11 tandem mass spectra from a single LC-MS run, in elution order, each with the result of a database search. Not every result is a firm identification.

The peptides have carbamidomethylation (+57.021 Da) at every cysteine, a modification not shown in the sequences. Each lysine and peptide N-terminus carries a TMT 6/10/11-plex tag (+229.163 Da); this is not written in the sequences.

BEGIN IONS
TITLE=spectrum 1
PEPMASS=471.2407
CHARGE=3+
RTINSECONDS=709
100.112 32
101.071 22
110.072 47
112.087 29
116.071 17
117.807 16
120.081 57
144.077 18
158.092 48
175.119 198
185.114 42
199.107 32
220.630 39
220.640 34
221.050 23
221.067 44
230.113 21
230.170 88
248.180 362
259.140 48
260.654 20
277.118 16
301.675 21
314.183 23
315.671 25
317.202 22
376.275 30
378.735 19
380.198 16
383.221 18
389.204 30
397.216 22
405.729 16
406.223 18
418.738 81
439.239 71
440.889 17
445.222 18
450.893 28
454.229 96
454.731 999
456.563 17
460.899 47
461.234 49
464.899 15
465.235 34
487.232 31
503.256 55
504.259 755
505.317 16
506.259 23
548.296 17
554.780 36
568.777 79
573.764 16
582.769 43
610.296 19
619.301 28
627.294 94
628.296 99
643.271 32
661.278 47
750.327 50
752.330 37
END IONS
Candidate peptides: unassigned

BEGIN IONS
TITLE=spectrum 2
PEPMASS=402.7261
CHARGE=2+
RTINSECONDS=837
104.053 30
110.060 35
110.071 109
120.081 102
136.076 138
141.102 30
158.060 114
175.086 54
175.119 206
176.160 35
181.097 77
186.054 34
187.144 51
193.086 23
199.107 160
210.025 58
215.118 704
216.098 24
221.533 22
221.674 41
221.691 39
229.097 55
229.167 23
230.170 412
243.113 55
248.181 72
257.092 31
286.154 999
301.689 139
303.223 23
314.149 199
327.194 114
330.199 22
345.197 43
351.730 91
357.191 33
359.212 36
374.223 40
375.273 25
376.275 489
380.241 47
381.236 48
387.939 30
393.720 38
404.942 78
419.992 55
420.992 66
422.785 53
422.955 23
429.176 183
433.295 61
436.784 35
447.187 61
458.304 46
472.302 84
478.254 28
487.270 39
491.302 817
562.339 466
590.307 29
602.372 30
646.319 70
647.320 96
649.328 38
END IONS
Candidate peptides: unassigned

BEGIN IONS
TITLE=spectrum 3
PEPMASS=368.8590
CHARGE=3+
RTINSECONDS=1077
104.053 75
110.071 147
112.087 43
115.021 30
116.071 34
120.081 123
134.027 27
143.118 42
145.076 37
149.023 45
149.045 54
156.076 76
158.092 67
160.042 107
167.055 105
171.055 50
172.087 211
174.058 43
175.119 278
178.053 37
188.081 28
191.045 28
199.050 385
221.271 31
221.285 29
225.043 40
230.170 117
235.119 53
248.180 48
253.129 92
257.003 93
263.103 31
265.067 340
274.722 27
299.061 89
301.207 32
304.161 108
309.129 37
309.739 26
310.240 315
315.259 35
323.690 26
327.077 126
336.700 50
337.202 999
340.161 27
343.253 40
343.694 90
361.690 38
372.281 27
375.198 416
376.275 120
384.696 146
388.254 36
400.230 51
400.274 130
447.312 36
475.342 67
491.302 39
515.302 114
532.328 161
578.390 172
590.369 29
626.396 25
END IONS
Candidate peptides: unidentified

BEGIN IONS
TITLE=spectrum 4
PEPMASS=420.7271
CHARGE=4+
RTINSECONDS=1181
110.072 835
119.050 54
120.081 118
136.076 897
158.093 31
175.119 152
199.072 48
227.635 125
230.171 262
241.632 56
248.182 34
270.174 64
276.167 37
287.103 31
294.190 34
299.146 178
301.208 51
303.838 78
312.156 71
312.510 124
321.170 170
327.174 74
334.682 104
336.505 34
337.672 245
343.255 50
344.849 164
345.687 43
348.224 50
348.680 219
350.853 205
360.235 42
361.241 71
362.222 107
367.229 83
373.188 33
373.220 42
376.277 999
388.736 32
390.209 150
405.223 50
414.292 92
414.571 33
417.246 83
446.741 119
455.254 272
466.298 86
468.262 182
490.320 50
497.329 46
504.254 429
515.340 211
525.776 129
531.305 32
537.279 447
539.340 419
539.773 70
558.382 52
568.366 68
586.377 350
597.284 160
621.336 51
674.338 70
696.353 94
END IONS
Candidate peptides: none found
Seems to contain ions of: LATAHFNTR/3 at m/z 420.57, with 175.119: y1; 276.167: y2; 390.209: y3; 414.292: b2; 515.340: b3; 537.279: y4; 586.377: b4; 674.338: y5

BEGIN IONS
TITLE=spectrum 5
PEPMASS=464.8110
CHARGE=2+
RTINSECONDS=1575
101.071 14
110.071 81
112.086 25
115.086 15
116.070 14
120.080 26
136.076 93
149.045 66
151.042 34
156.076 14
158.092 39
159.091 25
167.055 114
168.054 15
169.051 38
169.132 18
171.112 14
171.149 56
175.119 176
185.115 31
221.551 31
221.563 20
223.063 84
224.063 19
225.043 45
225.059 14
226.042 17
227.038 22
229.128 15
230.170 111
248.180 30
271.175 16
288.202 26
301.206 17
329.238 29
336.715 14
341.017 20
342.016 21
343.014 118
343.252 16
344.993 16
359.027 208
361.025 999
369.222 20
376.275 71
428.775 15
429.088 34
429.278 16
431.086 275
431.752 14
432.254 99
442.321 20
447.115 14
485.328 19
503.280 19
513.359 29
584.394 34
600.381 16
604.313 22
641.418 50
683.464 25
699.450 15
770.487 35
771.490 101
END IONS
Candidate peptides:
1) VLAGLAR - 65%
Peak identities: 112.086: immonium R-NH3; 158.092: y1-NH3; 175.119: y1; 229.128: y2-NH3; 230.170: tag ion; 329.238: b1; 442.321: b2; 513.359: b3; 600.381: y6; 683.464: b5

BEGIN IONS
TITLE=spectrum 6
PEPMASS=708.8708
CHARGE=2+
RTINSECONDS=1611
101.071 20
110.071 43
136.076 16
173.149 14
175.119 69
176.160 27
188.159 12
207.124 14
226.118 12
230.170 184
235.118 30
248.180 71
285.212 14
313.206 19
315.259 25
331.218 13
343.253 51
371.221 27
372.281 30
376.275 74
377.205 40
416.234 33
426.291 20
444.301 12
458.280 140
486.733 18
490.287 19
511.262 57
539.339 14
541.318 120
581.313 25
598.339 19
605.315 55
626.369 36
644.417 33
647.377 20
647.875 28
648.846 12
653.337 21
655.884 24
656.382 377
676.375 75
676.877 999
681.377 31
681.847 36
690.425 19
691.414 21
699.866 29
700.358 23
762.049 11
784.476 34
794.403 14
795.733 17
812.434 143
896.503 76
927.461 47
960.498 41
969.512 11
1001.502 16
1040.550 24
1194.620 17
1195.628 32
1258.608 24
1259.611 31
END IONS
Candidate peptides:
1) ADMIVMGTHGR - 45%
Peak identities: 110.071: immonium H; 175.119: y1; 230.170: tag ion; 416.234: b2; 699.866: parent-H2O(2+); 700.358: parent-NH3(2+); 1001.502: y9

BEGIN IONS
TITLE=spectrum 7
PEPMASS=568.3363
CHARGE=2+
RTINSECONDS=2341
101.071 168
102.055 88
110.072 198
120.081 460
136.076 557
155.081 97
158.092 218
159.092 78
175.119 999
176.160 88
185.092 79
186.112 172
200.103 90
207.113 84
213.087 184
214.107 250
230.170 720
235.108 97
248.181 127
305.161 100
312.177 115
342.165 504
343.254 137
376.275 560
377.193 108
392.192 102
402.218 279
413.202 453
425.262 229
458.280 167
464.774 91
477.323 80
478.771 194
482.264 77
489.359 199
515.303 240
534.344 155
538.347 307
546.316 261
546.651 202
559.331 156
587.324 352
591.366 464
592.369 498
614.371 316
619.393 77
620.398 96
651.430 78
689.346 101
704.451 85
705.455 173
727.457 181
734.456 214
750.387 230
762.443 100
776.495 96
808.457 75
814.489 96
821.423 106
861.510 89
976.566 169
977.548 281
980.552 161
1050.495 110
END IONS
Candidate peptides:
1) GDIVISFR - 85%
Explained intensity: 30% | Backbone bonds with an ion: 6 of 7 | Stretches of unproven order: G1-D2
Peak identities: 120.081: immonium F; 158.092: y1-NH3; 175.119: y1; 230.170: tag ion; 305.161: y2-NH3; 392.192: y3-NH3; 402.218: b2; 515.303: b3; 559.331: parent-H2O(2+); 614.371: b4; 727.457: b5; 734.456: y6; 814.489: b6
Probably mixed in: LDEYANDIIIHR/3 at m/z 567.64, with 312.177: y2; 425.262: y3; 458.280: b2; 538.347: y4; 587.324: b3; 651.430: y5; 750.387: b4; 821.423: b5; 1050.495: b7

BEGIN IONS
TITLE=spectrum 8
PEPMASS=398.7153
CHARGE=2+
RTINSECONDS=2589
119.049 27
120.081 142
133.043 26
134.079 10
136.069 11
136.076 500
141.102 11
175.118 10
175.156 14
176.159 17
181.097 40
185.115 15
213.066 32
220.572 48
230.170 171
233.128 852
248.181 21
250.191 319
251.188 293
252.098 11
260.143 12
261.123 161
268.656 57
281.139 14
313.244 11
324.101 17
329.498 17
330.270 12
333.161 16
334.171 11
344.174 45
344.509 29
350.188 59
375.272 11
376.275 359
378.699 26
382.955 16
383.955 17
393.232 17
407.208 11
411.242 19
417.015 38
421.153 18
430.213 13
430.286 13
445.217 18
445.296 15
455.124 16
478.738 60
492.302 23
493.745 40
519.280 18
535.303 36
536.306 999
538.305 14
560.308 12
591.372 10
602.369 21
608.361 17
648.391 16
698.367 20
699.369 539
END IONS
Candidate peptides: unknown

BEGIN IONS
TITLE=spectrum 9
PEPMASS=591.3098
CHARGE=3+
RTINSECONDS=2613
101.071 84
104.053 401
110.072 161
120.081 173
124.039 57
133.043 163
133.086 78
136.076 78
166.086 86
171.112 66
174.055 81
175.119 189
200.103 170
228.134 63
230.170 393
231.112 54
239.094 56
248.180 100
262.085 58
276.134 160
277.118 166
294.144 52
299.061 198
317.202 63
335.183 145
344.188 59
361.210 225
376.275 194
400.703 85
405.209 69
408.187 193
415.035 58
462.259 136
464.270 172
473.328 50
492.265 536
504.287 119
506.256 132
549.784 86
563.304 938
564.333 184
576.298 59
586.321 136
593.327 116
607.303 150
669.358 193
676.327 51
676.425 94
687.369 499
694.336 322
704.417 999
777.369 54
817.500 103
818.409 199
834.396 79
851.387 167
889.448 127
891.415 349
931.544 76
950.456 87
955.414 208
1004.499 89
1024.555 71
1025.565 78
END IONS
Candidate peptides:
1) FDVIIGGM(+15.99)STTTER - 99%
Explained intensity: 44% | Backbone bonds with an ion: 9 of 13 | Stretches of unproven order: F1-D2, V3-I4, T12-E13
Peak identities: 104.053: immonium M; 120.081: immonium F; 175.119: y1; 228.134: IGG internal; 230.170: tag ion; 262.085: GGM(+15.99) internal; 405.209: y3; 464.270: a2; 492.265: b2; 506.256: y4; 607.303: y5; 676.327: y6-H2O; 676.425: a4; 694.336: y6; 704.417: b4; 777.369: y7-CH4SO; 817.500: b5; 834.396: y8-CH4SO; 891.415: y9-CH4SO; 931.544: b7; 955.414: y9; 1004.499: y10-CH4SO

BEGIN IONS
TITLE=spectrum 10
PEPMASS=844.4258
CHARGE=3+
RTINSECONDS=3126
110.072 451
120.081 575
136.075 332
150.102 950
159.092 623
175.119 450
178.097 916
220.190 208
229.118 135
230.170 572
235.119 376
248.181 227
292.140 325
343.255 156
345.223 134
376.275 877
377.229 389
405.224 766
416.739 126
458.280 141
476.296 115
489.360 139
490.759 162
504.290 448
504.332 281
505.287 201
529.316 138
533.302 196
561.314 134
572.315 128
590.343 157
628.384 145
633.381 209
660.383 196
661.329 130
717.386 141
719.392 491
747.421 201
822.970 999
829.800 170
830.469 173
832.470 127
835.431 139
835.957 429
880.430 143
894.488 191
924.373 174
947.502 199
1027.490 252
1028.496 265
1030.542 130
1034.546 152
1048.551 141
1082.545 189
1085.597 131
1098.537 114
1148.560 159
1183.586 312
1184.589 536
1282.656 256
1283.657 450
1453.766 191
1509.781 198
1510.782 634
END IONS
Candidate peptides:
1) AVEMGLGTCWVGM(+15.99)FNEQK - 99%
Explained intensity: 23% | Backbone bonds with an ion: 10 of 17 | Stretches of unproven order: A1-E3, M4-G5, G7-C9, W10-V11, G12-M13
Peak identities: 120.081: immonium F; 159.092: immonium W; 230.170: tag ion; 376.275: y1; 504.332: y2; 529.316: b3; 633.381: y3; 717.386: b5; 747.421: y4; 830.469: b6; 894.488: y5; 1034.546: y7-CH4SO; 1098.537: y7; 1148.560: b9

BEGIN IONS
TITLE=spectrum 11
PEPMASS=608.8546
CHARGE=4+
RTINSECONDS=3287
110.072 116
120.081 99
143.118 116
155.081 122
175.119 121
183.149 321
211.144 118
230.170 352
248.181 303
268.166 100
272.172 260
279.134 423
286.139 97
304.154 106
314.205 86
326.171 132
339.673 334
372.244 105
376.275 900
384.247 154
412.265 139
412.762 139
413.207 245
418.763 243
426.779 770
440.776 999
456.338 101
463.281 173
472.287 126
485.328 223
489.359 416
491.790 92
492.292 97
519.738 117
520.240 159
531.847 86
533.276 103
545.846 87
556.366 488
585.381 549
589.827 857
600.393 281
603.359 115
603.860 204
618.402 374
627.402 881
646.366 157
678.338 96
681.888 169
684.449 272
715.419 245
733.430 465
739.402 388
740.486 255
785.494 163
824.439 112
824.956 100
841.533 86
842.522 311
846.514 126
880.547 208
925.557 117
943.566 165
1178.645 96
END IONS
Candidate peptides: not identified

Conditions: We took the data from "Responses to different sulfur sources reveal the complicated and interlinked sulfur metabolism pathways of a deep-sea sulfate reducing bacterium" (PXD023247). Origin (species): Oceanidesulfovibrio marinus. The sample: run type: fraction series; strain: CS1; material: cells. Protein cleavage by trypsin. Instrument: Q Exactive Plus; fragmentation: HCD.